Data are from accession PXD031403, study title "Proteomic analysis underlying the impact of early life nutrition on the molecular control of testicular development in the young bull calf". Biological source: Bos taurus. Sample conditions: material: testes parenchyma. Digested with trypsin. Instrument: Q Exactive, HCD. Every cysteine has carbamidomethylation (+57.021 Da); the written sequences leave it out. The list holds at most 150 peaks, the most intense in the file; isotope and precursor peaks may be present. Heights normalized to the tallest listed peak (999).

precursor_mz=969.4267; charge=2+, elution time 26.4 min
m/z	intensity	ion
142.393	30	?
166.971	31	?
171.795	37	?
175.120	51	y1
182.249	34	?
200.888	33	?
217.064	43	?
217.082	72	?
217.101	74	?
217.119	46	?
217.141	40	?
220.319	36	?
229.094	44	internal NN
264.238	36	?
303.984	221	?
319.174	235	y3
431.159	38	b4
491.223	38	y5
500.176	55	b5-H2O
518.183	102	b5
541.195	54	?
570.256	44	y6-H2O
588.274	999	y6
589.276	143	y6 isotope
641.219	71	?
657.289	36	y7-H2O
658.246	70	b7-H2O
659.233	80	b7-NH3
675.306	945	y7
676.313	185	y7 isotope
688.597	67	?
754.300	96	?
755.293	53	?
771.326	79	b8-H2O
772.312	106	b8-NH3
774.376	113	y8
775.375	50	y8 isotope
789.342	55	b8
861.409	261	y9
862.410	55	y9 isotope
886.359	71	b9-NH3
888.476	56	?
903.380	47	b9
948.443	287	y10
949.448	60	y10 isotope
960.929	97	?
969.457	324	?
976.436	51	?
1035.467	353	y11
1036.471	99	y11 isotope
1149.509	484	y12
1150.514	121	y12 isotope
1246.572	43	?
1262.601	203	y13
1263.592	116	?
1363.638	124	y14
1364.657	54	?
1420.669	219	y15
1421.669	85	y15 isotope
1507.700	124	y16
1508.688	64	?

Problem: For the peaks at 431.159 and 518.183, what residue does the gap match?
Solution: The gap comes to 87.024. The residue that fits is serine (S), residue mass 87.032.

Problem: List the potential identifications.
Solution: SDNNSGTLNSSSVSPGDGSR, 99%